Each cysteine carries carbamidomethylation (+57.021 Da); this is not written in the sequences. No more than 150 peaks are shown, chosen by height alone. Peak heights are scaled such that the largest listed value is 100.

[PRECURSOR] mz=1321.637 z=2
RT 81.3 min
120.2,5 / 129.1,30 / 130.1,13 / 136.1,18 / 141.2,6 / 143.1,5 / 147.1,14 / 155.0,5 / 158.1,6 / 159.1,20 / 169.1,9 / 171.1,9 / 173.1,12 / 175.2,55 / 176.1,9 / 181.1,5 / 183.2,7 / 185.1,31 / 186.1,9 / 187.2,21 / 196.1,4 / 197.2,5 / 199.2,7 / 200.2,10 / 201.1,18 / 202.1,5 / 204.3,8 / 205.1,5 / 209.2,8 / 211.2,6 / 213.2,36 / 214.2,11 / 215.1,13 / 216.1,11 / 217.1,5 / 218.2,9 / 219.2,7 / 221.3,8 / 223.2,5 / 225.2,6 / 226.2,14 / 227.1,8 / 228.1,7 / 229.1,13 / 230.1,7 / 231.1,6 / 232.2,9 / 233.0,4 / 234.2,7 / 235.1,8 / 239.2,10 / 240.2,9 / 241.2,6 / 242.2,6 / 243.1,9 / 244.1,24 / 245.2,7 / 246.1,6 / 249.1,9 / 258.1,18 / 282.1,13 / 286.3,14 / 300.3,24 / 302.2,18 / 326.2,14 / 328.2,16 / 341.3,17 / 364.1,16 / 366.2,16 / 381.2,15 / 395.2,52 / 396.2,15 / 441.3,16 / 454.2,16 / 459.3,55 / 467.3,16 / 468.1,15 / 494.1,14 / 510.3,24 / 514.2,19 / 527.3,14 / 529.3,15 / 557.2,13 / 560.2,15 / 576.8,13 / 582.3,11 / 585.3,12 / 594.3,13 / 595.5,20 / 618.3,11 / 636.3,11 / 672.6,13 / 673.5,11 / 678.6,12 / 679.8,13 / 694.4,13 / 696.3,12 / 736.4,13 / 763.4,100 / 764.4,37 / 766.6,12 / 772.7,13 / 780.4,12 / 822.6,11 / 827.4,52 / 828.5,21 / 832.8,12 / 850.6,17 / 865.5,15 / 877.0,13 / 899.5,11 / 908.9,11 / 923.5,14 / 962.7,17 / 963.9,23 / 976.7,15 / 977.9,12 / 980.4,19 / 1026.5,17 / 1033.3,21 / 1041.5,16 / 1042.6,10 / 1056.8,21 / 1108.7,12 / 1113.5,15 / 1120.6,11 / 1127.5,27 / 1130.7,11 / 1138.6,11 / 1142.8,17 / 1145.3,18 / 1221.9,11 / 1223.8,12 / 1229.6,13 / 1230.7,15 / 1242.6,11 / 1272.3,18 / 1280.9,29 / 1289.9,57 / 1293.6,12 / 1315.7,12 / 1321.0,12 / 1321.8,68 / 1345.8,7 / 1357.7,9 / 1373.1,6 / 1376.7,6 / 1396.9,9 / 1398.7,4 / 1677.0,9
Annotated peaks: 120.2: imm(F), 158.1: y(1)-17, 175.2: y(1), 185.1: a(2), 213.2: b(2), 300.3: b(3), 381.2: b(4)-18, 459.3: y(3), 514.2: b(5), 736.4: a(7), 827.4: y(7), 828.5: y(7) M+1, 865.5: b(8), 1108.7: b(10), 1293.6: y(11)
Best match: IVSVDLHTDQIQGFFDGPVDHM(+15.99)R, 0.99
PTMs: oxidation on M22
Molecular formula: C116H176N32O37S
Explained intensity: 16%
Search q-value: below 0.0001
Organism: Mycolicibacterium smegmatis
Precursor neutral mass: 2641.259 Da
Order taken from the database: I1-V2, V4-D5, L6-T8, D9-Q10, I11-Q12, G13-D16, G17-D20, H21-M22

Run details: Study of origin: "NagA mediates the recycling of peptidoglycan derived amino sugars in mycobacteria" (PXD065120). Sample: Mycolicibacterium smegmatis. Conditions of this sample: material: whole cells; medium: Middlebrook 7H9; time: mid-exponential phase (OD600 0.8); genotype: wild type. Peptides were produced with trypsin as the protease. Tandem mass spectra were obtained on Orbitrap Fusion. Fragment tolerance: 0.5 m/z.